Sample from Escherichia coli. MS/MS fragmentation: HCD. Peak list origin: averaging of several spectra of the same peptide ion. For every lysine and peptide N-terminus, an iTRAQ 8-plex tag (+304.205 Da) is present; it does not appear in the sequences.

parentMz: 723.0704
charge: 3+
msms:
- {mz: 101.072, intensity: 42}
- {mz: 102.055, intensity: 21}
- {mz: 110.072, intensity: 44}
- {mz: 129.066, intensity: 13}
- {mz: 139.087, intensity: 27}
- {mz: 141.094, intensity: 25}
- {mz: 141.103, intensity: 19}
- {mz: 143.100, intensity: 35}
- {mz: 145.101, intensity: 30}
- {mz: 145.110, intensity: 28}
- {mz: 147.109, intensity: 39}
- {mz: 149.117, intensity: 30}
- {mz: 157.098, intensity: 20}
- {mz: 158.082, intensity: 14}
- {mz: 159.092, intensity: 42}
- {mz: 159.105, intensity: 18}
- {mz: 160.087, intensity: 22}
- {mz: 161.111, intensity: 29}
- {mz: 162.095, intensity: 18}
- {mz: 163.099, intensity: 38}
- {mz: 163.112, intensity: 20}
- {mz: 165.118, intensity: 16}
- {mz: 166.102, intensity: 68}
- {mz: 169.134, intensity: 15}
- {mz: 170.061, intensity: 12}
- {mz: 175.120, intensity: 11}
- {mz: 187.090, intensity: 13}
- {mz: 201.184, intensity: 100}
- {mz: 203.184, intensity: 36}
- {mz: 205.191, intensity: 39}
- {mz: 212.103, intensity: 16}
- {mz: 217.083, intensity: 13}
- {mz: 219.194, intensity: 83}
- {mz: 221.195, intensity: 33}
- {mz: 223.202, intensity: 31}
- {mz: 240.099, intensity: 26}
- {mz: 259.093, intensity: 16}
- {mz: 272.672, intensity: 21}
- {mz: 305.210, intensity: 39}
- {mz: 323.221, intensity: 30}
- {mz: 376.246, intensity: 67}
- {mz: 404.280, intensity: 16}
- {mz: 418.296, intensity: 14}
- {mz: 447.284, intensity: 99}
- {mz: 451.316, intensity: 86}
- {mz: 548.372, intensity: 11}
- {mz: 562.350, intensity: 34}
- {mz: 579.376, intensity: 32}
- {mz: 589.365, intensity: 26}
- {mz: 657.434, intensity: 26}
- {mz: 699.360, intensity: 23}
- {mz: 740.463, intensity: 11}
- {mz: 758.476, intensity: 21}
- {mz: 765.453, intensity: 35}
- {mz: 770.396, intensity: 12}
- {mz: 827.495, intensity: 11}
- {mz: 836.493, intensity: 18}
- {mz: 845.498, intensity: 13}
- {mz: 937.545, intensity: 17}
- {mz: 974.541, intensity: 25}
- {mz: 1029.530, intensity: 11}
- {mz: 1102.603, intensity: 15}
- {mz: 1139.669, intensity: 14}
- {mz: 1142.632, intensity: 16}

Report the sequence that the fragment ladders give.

Precursor at m/z 723.0704 and 3+, hence neutral mass 2166.189 Da.

y series, C-terminal residue first, counted from water plus a proton (19.018):
y1 451.316: +432.298 = K(+304.21)
y2 579.376: +128.060 = Q
y3 765.453: +186.077 = W
y4 836.493: +71.040 = A
y5 937.545: +101.052 = T
From the final y ion to the full peptide (MH+): 1229.65 = a gap that this step does not resolve

Series: b; read from: N-terminus; start: a proton (1.007):
b1 376.246: +375.239 = A with the terminal +304.21
b2 447.284: +71.038 = A
b4 657.434: +210.150 = a gap (could be L/I + P, in either order)
b5 758.476: +101.042 = T
b6 845.498: +87.022 = S
b7 974.541: +129.043 = E
b8 1102.603: +128.062 = Q

The complement of y 937.545 lies 128.06 from b 1102.603: Q

These steps get as far as AA{210.150}TSEQQTAWQK, leaving the gaps open.

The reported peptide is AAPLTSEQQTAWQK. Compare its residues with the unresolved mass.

Gap 210.150 -> PL (210.137)
The peptide's calculated mass is 2166.189 Da.

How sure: 99%
Ions assigned: 101.072 [Imm-Q]; 102.055 [Imm-E]; 159.092 [Imm-W]; 305.210 [tag ion]; 376.246 [b(1)]; 447.284 [b(2)]; 451.316 [y(1)]; 562.350 [y(2)-NH3]; 579.376 [y(2)]; 657.434 [b(4)]; 740.463 [b(5)-H2O]; 758.476 [b(5)]; 765.453 [y(3)]; 827.495 [b(6)-H2O]; 836.493 [y(4)]; 845.498 [b(6)]; 937.545 [y(5)]; 974.541 [b(7)]; 1102.603 [b(8)]